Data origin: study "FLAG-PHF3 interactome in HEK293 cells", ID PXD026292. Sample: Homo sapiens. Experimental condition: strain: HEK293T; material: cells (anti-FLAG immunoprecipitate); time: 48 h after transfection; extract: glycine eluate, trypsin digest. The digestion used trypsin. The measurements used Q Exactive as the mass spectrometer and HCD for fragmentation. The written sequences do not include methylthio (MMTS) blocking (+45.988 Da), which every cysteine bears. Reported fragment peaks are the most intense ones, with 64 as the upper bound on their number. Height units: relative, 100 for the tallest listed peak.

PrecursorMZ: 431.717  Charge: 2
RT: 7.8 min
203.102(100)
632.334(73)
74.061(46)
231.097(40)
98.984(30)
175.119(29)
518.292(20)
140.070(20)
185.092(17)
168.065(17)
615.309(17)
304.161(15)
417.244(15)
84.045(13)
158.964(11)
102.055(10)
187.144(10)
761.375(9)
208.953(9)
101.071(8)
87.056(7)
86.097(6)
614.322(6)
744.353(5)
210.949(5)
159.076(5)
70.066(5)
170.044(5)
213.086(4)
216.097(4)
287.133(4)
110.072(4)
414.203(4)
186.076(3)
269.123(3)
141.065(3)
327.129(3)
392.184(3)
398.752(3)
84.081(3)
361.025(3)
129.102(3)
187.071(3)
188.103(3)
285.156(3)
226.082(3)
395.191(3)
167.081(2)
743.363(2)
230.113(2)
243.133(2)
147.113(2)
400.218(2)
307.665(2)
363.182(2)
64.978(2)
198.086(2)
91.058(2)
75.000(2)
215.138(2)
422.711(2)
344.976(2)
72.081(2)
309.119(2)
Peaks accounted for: 175.119: y(1) +R, 304.161: y(2) +E, 417.244: y(3) +L, 518.292: y(4) +T, 632.334: y(5) +N, 761.375: y(6) +E, 231.097: b(2) +TE, 287.133: y(2)-NH3, 400.218: y(3)-NH3, 614.322: y(5)-H2O, 615.309: y(5)-NH3, 307.665: y(5)-H2O^2+, 743.363: y(6)-H2O, 744.353: y(6)-NH3, 213.086: b(2)-H2O, 327.129: b(3)-H2O, 74.061: a(1), 203.102: a(2), 422.711: precursor-H2O^2+, 187.144: internal TL-CO, 188.103: internal NT-CO, 198.086: internal NT-H2O, 215.138: internal TL, 216.097: internal NT, 243.133: internal LE, 84.045: imm(E-H2O), 86.097: imm(L/I), 87.056: imm(N), 102.055: imm(E)
Interpretation: TENTLER
Certainty: 99%
Other possibilities: none found
Matched intensity: 70%
Bond coverage: 6 of 6
From protein: PHD finger protein 3 (PHF3, Q92576)
Measured neutral mass: 861.419 Da